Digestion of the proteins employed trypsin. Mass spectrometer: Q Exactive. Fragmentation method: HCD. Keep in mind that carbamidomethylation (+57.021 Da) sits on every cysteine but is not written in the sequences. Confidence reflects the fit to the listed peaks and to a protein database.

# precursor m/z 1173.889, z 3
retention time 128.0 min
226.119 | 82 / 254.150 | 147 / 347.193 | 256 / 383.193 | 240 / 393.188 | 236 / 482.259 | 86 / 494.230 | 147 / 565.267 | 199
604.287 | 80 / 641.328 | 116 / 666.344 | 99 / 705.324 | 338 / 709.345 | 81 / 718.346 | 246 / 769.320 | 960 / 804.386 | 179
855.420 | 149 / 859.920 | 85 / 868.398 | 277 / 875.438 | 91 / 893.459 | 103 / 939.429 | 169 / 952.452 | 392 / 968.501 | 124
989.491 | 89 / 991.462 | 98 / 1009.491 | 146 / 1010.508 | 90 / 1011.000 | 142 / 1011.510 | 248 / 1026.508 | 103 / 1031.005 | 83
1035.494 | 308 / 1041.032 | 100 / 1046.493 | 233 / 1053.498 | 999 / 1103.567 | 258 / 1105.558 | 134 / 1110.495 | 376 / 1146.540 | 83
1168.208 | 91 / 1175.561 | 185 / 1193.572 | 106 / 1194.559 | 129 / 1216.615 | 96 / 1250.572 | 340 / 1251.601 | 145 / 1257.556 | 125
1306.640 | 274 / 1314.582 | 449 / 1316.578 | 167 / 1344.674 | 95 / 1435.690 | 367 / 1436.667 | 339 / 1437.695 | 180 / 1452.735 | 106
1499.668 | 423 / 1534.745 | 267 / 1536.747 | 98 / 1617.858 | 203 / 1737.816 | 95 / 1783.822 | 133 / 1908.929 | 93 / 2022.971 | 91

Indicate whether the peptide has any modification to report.
Yes, it bears oxidation on M30 and oxidation on M32.

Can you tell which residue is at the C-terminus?
K = lysine.

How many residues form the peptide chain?
Its length is 35 residues.

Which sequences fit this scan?
TPGHPEYGLTPGVEVTTGNLGQGFGNAVGM(ox)AM(ox)AEK - 99%

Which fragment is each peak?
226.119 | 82 unassigned / 254.150 | 147 internal PGV / 347.193 | 256 y3 / 383.193 | 240 internal PGVE / 393.188 | 236 b4 / 482.259 | 86 internal PGVEV / 494.230 | 147 y4 / 565.267 | 199 y5
604.287 | 80 b12++ / 641.328 | 116 unassigned / 666.344 | 99 unassigned / 705.324 | 338 y7-CH4SO / 709.345 | 81 b14-H2O++ / 718.346 | 246 b14++ / 769.320 | 960 y7 / 804.386 | 179 unassigned
855.420 | 149 unassigned / 859.920 | 85 b17-H2O++ / 868.398 | 277 y8 / 875.438 | 91 unassigned / 893.459 | 103 unassigned / 939.429 | 169 y9 / 952.452 | 392 b9 / 968.501 | 124 unassigned
989.491 | 89 unassigned / 991.462 | 98 unassigned / 1009.491 | 146 unassigned / 1010.508 | 90 unassigned / 1011.000 | 142 b20++ / 1011.510 | 248 b20++ M+1 / 1026.508 | 103 unassigned / 1031.005 | 83 b21-NH3++
1035.494 | 308 b10-H2O / 1041.032 | 100 unassigned / 1046.493 | 233 y11-CH4SO / 1053.498 | 999 b10 / 1103.567 | 258 unassigned / 1105.558 | 134 unassigned / 1110.495 | 376 y11 / 1146.540 | 83 unassigned
1168.208 | 91 prec-NH3+++ / 1175.561 | 185 unassigned / 1193.572 | 106 unassigned / 1194.559 | 129 unassigned / 1216.615 | 96 unassigned / 1250.572 | 340 unassigned / 1251.601 | 145 unassigned / 1257.556 | 125 y12
1306.640 | 274 b13 / 1314.582 | 449 y13 / 1316.578 | 167 unassigned / 1344.674 | 95 unassigned / 1435.690 | 367 b14 / 1436.667 | 339 unassigned / 1437.695 | 180 unassigned / 1452.735 | 106 unassigned
1499.668 | 423 y15 / 1534.745 | 267 b15 / 1536.747 | 98 unassigned / 1617.858 | 203 unassigned / 1737.816 | 95 unassigned / 1783.822 | 133 y18 / 1908.929 | 93 unassigned / 2022.971 | 91 unassigned

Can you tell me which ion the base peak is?
Assignment for m/z 1053.498: b10, i.e. the first 10 residues (TPGHPEYGLT), charge 1+.

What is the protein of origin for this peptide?
Transketolase (tkt, O67642), residues 127 to 161.

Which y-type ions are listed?
y3, y4, y5, y7, y8, y9, y11, y12, y13, y15 and y18.